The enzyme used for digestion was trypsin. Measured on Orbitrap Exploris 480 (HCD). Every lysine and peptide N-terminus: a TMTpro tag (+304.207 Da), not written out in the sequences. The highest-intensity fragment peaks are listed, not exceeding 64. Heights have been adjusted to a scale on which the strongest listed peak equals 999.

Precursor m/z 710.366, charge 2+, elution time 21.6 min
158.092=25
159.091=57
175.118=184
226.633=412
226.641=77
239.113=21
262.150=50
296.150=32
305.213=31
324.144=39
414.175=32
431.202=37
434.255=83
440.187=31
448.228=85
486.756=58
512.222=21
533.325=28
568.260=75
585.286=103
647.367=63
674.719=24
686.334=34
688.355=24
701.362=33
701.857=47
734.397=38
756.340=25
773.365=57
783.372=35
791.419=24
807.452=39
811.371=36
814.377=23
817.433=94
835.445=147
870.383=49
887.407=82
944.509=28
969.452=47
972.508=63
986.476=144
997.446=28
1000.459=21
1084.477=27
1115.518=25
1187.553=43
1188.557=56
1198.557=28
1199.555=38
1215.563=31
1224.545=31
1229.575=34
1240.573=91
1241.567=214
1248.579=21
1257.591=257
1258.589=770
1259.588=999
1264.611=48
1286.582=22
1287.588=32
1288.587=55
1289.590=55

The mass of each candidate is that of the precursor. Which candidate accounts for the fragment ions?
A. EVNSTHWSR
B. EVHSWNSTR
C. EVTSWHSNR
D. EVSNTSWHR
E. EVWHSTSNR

A, EVNSTHWSR.

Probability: 99%
Annotated peaks:
mz,ion
175.118,y1
262.150,y2
448.228,y3
585.286,y4
686.334,y5
773.365,y6
887.407,y7
986.476,y8
434.255,b1
533.325,b2
647.367,b3
734.397,b4
835.445,b5
972.508,b6
486.756,b6²⁺
158.092,y1-NH3
431.202,y3-NH3
568.260,y4-NH3
756.340,y6-NH3
870.383,y7-NH3
969.452,y8-NH3
817.433,b5-H2O
807.452,a5
944.509,a6
701.362,p-H2O²⁺
701.857,p-NH3²⁺
440.187,int. NSTH
512.222,int. STHW
159.091,imm(W)
305.213,intact tag